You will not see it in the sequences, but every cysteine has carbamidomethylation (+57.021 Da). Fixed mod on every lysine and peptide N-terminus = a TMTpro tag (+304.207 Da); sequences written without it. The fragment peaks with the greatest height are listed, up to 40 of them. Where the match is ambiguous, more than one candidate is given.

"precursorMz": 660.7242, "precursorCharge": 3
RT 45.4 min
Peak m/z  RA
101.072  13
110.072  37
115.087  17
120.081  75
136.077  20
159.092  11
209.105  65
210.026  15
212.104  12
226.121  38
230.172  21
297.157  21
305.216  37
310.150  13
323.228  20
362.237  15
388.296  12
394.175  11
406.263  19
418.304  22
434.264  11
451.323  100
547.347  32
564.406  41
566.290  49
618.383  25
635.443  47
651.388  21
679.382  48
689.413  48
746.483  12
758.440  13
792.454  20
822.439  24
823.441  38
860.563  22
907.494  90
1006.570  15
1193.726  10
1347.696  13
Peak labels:
101.072 → imm Q
212.104 → NP internal
226.121 → PQ internal
297.157 → PQA internal
305.216 → cleaved tag
406.263 → b1+
451.323 → y1+
564.406 → y2+
566.290 → b2+
635.443 → y3+
651.388 → y9++
679.382 → b3+
746.483 → y4-NH3+
792.454 → b4+
860.563 → y5+
907.494 → b5+
1006.570 → b6+
Proposed peptide: TCILDVNPQALK
Probability: 99%
Modifications: only the fixed ones
Elemental formula: C75[13C]14H152N18[15N]4O25S
Theoretical neutral mass: 1979.1371 Da
Share of listed intensity explained: 52%
Cleavages seen: 10 of 11
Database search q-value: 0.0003
Observed mass: 1979.151 Da
Order not fixed by the main ion series: P8-Q9

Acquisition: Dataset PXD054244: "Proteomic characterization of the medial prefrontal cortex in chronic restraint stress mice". Sample species: Mus musculus. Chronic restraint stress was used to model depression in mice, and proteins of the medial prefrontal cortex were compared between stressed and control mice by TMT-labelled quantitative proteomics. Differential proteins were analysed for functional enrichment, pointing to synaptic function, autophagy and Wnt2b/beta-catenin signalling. The sample: material: medial prefrontal cortex. Proteolysis was carried out with trypsin. Tandem mass spectra were obtained on Orbitrap Fusion Lumos.